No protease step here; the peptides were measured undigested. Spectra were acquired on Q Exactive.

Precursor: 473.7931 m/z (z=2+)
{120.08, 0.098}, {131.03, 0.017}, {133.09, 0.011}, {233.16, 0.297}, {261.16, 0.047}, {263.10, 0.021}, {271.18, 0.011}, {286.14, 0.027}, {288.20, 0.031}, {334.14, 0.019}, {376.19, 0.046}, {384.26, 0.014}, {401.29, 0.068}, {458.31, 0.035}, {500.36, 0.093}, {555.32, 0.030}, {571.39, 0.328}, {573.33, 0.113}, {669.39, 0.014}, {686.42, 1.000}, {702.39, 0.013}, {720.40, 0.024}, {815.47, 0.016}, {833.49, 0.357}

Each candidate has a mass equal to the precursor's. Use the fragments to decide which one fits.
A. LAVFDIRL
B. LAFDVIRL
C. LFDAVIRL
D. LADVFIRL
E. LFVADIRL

C, namely LFDAVIRL. Matched fragment ions of the b and y series: 4 for A, 5 for B, 9 for C, 4 for D and 6 for E.

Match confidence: 0.99
Explained peaks: 233.16 -> a2, 261.16 -> b2, 263.10 -> FD internal, 271.18 -> y2-NH3, 286.14 -> DAV internal, 288.20 -> y2, 334.14 -> FDA internal, 376.19 -> b3, 384.26 -> y3-NH3, 401.29 -> y3, 500.36 -> y4, 571.39 -> y5, 669.39 -> y6-NH3, 686.42 -> y6, 815.47 -> b7, 833.49 -> y7